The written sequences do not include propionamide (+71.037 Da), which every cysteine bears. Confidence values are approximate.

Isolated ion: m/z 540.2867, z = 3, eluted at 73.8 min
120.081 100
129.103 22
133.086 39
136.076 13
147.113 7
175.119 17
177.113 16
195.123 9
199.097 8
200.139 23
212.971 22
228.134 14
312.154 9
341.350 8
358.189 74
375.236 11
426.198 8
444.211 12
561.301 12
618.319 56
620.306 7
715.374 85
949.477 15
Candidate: NLDTIISFPGGESLR
Conf.: firm
Share of listed intensity explained: 73%; Bond coverage: 8 of 14; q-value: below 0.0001; Source protein: Indoleamine 2,3-dioxygenase 2 (IDO2, E1BPE1); Precursor neutral mass: 1617.838 Da; Stretches of unproven order: N1-L2, D3-T4, S7-F8, G11-E12, S13-L14
Assignments: y1 175.119; y3 375.236; y5 561.301; y6 618.319; y7 715.374; y7++ 358.189; y9 949.477; b2 228.134; b4 444.211; b4-H2O 426.198; a2 200.139; imm F 120.081

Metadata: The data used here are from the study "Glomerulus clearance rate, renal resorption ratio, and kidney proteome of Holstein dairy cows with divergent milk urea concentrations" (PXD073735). Origin (species): Bos taurus. Experimental condition: strain: German Holstein; material: kidney cortex and medulla; medium: total mixed ration, 15% crude protein. Proteolysis: trypsin. Source instrument: Q Exactive HF.